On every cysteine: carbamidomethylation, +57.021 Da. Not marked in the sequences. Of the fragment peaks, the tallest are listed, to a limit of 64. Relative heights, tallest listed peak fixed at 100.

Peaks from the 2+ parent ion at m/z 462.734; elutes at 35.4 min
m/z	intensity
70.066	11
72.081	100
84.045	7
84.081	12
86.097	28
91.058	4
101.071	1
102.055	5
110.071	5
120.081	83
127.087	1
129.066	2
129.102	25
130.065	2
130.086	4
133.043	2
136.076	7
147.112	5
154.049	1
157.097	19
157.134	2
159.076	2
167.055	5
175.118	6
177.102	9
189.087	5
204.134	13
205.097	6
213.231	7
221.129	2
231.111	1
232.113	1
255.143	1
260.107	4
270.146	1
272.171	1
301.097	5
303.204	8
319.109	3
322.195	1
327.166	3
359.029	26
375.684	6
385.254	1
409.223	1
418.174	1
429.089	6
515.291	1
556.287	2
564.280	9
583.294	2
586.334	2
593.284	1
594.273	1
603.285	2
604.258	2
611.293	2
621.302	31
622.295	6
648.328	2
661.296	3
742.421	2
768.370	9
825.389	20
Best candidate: VGFGTCVGK - secure, 99%
Modified residues: only the fixed ones | Formula: C40H65N11O12S | Monoisotopic mass: 923.4535 Da | Explained intensity: 69% | Bond coverage: 7 of 8 | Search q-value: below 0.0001 | Precursor neutral mass: 923.453 Da | Stretches of unproven order: T5-C6
Peak labels:
- y1, 147.11
- y2, 204.13
- y3, 303.20
- y5, 564.28
- y6, 621.30
- y7, 768.37
- y8, 825.39
- b2, 157.10
- y1-NH3, 130.09
- y7-H2O^2, 375.68
- b6-H2O, 604.26
- a2, 129.10
- int(GT), 159.08
- int(GF-CO), 177.10
- int(GF), 205.10
- int(CV-CO), 232.11
- int(CV), 260.11
- int(GTC-H2O), 301.10
- int(GTC), 319.11
- int(GTCV), 418.17
- Imm-V, 72.08
- Imm-K-NH3, 84.08
- Imm-F, 120.08
- Imm-C(cam), 133.04

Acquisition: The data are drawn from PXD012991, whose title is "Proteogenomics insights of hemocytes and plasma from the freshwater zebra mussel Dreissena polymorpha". The biological material was derived from Dreissena polymorpha. For digestion, trypsin was used. The peptides were measured on Q Exactive.